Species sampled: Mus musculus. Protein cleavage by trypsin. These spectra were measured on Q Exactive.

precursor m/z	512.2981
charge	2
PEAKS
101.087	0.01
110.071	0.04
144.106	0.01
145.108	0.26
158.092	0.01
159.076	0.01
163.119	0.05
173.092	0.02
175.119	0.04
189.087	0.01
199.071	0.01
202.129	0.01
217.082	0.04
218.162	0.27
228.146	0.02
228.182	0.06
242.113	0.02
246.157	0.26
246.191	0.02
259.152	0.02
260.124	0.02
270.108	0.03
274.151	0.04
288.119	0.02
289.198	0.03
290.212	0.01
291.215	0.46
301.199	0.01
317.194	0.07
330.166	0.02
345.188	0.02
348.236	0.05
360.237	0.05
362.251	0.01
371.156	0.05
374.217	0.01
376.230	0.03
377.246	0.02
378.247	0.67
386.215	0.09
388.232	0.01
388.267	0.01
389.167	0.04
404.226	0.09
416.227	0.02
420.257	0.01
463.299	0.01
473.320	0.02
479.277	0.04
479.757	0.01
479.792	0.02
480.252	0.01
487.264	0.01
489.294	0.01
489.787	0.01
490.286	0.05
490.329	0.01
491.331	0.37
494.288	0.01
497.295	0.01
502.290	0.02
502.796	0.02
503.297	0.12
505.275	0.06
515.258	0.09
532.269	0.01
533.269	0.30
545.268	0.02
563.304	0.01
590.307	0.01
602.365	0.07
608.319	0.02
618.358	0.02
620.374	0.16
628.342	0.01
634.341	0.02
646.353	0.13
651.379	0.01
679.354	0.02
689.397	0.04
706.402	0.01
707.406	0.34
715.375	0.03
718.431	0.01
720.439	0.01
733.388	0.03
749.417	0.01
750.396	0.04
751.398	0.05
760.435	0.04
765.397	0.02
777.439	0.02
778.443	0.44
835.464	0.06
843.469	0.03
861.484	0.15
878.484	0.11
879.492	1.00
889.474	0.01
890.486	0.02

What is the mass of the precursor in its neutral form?
It is 1022.582 Da, since (m/z − 1.00728) × 2 gives that value.

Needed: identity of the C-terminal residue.
Lysine (K).

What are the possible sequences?
[+144.1021]-TASELSK[+144.1021]
Assignment confidence: 99%

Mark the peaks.
* 291.215 = y1
* 378.247 = y2
* 491.331 = y3
* 620.374 = y4
* 707.406 = y5
* 778.443 = y6
* 246.157 = b1
* 317.194 = b2
* 404.226 = b3
* 533.269 = b4
* 646.353 = b5
* 733.388 = b6
* 360.237 = y2-H2O
* 473.320 = y3-H2O
* 602.365 = y4-H2O
* 689.397 = y5-H2O
* 760.435 = y6-H2O
* 386.215 = b3-H2O
* 515.258 = b4-H2O
* 628.342 = b5-H2O
* 715.375 = b6-H2O
* 218.162 = a1
* 289.198 = a2
* 376.230 = a3
* 505.275 = a4
* 618.358 = a5
* 503.297 = p-H2O^2
* 159.076 = int AS
* 189.087 = int SE-CO
* 199.071 = int SE-H2O
* 217.082 = int SE
* 270.108 = int ASE-H2O
* 288.119 = int ASE
* 330.166 = int SEL
* 145.108 = intact tag